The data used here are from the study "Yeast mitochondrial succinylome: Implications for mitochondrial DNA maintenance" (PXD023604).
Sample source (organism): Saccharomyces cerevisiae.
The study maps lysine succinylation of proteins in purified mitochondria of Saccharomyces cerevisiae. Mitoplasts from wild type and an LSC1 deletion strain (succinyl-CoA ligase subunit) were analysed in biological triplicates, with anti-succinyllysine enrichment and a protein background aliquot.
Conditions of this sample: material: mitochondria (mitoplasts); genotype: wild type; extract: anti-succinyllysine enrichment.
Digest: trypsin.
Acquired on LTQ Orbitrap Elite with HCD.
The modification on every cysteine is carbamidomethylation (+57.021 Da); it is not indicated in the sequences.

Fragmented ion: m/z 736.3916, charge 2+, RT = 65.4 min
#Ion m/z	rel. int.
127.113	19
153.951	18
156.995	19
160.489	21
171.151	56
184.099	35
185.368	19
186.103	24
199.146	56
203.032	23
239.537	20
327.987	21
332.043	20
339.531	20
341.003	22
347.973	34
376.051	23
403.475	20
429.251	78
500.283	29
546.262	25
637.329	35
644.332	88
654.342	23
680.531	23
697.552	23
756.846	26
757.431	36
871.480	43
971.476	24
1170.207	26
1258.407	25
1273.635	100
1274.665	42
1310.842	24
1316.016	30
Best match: VVSSK[Succinyl]NIGSAPNAK 90%
Mods: succinylation on K5
Monoisotopic mass: 1470.7678 Da
Error: +0.6 ppm
Bonds covered: 6 of 13
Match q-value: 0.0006
Protein: ATP synthase subunit f, mitochondrial (ATP17, Q06405)
Protein positions: 15-28
Protein's organism: Saccharomyces cerevisiae
Observed mass: 1470.769 Da
Order not fixed by the main ion series: S3-K5, G8-S9, P11-K14
Peak assignments: 171.151 (a2); 199.146 (b2); 429.251 (y4); 500.283 (y5); 637.329 (y12^2); 644.332 (y7); 654.342 (b13-H2O^2); 757.431 (y8); 871.480 (y9); 1273.635 (y12)